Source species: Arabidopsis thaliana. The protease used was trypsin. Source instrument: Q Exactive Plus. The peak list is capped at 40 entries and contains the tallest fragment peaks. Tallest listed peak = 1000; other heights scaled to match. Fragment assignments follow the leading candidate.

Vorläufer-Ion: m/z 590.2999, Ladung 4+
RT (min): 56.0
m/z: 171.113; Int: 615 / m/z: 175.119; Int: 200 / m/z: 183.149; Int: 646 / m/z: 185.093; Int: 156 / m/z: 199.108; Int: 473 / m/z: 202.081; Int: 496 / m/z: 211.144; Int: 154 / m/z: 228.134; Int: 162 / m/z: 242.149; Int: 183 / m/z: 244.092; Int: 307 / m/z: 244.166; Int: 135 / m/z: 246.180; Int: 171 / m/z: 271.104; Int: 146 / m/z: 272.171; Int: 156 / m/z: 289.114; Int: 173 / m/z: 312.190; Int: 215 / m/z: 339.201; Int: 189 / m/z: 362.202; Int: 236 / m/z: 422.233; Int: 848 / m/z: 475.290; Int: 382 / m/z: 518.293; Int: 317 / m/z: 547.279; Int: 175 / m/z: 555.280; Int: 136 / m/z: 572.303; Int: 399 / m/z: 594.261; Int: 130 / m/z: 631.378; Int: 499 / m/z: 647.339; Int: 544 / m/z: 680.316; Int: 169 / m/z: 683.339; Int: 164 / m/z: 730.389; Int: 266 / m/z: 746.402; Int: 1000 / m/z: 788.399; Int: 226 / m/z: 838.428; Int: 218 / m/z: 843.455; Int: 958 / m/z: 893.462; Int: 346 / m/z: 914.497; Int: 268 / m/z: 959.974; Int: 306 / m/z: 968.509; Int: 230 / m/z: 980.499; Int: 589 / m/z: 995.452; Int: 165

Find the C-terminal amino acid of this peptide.
Lysine, K.

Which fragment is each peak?
y2 +VK	246.18
y4 +TQ	475.29
y6 +GV	631.38
y7 +D	746.40
y8 +P	843.46
y8 2+	422.23
y9 +A	914.50
y14 2+	730.39
y16 2+ +TD	838.43
y18 2+ +DQ	959.97
b2 +TP	199.11
b3 +I	312.19
b5 +QD	555.28
b6 +Q	683.34
y17-H2O 2+	893.46
a2	171.11
PI-CO internal	183.15
PI internal	211.14
QV internal	228.13
IQ internal	242.15
QD internal	244.09
PIQ internal	339.20

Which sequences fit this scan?
TPIQDQTDSSKDKAPDGVTQVK (0.99)
Looks chimeric with: SNSFVEGVSQK (2+), giving b2 202.08, b3 289.11, y3 362.20, y5 518.29, y6 647.34, y9 980.50